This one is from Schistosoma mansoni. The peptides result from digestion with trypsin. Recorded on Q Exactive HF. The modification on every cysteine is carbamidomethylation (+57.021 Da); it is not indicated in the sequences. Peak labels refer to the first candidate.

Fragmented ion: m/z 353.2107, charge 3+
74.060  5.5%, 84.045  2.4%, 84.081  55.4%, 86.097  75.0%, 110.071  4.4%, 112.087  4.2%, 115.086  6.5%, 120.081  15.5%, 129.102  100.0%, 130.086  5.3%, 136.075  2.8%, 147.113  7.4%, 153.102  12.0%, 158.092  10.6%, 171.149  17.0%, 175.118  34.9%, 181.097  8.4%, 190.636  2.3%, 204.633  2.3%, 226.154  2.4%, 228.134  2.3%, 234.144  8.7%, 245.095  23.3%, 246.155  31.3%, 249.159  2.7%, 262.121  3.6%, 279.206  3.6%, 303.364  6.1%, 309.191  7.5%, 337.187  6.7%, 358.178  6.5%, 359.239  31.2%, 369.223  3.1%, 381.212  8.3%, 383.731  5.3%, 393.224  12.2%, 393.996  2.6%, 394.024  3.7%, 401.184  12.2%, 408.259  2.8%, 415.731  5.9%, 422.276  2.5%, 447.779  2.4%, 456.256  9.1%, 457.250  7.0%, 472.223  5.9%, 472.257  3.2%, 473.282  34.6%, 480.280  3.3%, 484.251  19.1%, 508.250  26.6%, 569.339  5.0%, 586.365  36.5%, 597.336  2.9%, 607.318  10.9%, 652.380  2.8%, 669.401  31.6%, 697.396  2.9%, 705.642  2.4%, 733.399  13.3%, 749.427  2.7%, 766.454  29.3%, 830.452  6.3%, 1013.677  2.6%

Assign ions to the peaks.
{"175.118": "y1 +R", "246.155": "y2 +A", "359.239": "y3 +I", "473.282": "y4 +N", "586.365": "y5 +L", "733.399": "y6 +M(+15.99)", "830.452": "y7 +P", "415.731": "y7++", "472.257": "b4", "158.092": "y1-NH3", "456.256": "y4-NH3", "569.339": "y5-NH3", "669.401": "y6-CH4SO", "766.454": "y7-CH4SO", "383.731": "y7-CH4SO++", "408.259": "b4-CH4SO", "358.178": "internal-PM(+15.99)L", "472.223": "internal-PM(+15.99)LN", "84.081": "immonium K-NH3", "86.097": "immonium L/I", "112.087": "immonium R-NH3"}

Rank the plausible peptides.
* VKPM(+15.99)LNIAR 99%

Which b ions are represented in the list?
b4.

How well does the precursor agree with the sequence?
The m/z calculates to 353.2111, so the error is -1.1 ppm.

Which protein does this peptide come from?
Paramyosin (A0A3Q0KIP4), residues 822 to 830 (other genes whose proteins hold it: 4).